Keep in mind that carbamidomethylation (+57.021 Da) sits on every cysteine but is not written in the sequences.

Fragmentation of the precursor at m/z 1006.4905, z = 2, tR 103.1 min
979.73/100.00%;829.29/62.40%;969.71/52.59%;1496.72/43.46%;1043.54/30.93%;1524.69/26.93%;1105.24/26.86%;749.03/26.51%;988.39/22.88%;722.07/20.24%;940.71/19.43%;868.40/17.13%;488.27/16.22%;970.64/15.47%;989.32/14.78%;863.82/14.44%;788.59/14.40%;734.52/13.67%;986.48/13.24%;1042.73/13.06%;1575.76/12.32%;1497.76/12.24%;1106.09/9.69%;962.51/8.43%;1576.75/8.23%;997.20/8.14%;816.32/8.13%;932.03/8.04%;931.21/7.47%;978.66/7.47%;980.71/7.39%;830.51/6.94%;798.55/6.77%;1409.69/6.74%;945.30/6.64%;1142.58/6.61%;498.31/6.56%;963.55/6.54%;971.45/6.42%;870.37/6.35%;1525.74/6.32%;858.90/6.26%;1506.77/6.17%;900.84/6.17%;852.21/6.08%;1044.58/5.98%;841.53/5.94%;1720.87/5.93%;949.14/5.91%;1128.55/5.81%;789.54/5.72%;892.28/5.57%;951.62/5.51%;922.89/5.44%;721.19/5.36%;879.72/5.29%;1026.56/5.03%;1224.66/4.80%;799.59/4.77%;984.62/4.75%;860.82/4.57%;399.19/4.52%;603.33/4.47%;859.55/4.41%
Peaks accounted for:
488.27 y4
603.33 y5
986.48 y9
1043.54 y10
1142.58 y11
1496.72 y14
749.03 y14^2
798.55 y15^2
870.37 b7
969.71 b8
1026.56 b9
1224.66 b11
1409.69 b13
1524.69 b14
1720.87 b16
399.19 b3-H2O
498.31 b4-H2O
951.62 b8-H2O
1506.77 b14-H2O
970.64 b8 13C
1044.58 y10 13C
1497.76 y14 13C
1525.74 b14 13C
Peptide call: EWTVPKEVGPTNADPVCL
Match probability: 0.99
Modified residues: only the fixed ones | Molecular formula: C89H138N22O29S | Theoretical neutral mass: 2010.9721 Da | Precursor error: -2.8 ppm | Matched intensity: 37% | Backbone bonds with an ion: 9 of 17 | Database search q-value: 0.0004 | Species: Homo sapiens | Observed mass: 2010.966 Da

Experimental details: The sample under study is from Homo sapiens. Sample conditions: method: Orbitrap Fusion Lumos, chymotrypsin digest, CID. enzyme=chymotrypsin. Frag. method: CID. Fragment m/z values are accurate only to about 0.5.